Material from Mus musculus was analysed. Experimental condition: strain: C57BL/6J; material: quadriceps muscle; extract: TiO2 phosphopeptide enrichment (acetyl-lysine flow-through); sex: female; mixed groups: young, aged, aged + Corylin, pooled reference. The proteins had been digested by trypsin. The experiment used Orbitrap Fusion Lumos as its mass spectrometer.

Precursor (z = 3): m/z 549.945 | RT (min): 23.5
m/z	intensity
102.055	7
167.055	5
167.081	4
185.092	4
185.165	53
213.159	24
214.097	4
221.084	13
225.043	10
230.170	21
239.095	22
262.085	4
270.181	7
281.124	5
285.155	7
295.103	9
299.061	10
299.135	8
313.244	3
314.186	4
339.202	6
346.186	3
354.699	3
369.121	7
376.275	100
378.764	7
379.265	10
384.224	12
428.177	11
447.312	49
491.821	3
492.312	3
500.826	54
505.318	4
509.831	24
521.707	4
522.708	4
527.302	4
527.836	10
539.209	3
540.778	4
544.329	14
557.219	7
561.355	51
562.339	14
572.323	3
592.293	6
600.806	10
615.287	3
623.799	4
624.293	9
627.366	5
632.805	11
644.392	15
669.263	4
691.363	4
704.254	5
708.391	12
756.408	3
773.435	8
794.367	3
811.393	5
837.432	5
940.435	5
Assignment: VLGNPSNEEM[Oxidation]NAK[TMT6plex], near certain, 99%
Molecular formula: C65[13C]4H115N18[15N]O25S | Share of listed intensity explained: 65% | Cleavages seen: 8 of 12 | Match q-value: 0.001 | Protein: Myosin light chain 1/3, skeletal muscle isoform (Myl1, P05977) | Taxon: Mus musculus | Order not shown by the fragments: V1-L2, P5-E8
Peaks accounted for: y1 (376.275); y2 (447.312); y3 (561.355); y4 (708.391); y4++ (354.699); y5 (837.432); y9++ (632.805); b2 (213.159); b3 (270.181); b4 (384.224); b8 (811.393); b9 (940.435); y3-NH3 (544.329); y4-CH4SO (644.392); y4-NH3 (691.363); y4-NH3++ (346.186); y5-CH4SO (773.435); y9-CH4SO++ (600.806); y9-H2O++ (623.799); y9-NH3++ (624.293); b8-NH3 (794.367); a2 (185.165); int PS-H2O (167.081); int PS (185.092); int M[Oxidation]N (262.085); int NPS-H2O (281.124); int LGN (285.155); int NPS (299.135); int PSNE (428.177); int PSNEE (557.219); int PSNEEM[Oxidation] (704.254); imm E (102.055); cleaved tag (230.170)